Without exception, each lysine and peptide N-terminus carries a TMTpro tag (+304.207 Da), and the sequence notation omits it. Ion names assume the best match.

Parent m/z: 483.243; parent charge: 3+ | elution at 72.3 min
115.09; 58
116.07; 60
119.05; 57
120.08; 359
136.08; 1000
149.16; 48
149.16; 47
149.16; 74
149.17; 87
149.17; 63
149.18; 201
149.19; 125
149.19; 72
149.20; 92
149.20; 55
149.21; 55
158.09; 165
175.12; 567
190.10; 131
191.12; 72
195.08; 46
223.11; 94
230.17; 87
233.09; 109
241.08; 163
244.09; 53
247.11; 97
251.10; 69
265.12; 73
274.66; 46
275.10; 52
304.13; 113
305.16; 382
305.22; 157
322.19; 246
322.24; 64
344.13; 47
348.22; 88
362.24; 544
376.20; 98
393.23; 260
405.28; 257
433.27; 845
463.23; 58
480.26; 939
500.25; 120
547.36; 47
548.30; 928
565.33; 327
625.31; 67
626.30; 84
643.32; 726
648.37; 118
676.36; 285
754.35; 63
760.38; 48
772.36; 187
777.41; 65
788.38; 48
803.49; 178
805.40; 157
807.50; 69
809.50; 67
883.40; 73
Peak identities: 175.12: y1, 322.19: y2, 393.23: y3, 480.26: y4, 643.32: y5, 772.36: y6, 362.24: b1, 433.27: b2, 548.30: b3, 676.36: b4, 805.40: b5, 158.09: y1-NH3, 305.16: y2-NH3, 376.20: y3-NH3, 463.23: y4-NH3, 625.31: y5-H2O, 626.30: y5-NH3, 754.35: y6-H2O, 883.40: y7-NH3, 788.38: b5-NH3, 405.28: a2, 648.37: a4, 777.41: a5, 223.11: int(YS-CO), 233.09: int(YS-H2O), 244.09: int(DQ), 251.10: int(YS), 120.08: immonium F, 136.08: immonium Y, 305.22: intact tag
Hits:
#1 GADQEYSAFR (confident, 99%)
Mods: only the fixed ones; Backbone bonds with an ion: 9 of 9; Measured neutral mass: 1446.707 Da

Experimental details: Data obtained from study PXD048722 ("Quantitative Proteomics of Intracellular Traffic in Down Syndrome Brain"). Origin (species): Mus musculus. Digestion enzyme: trypsin. Note that the instrument was Orbitrap Fusion.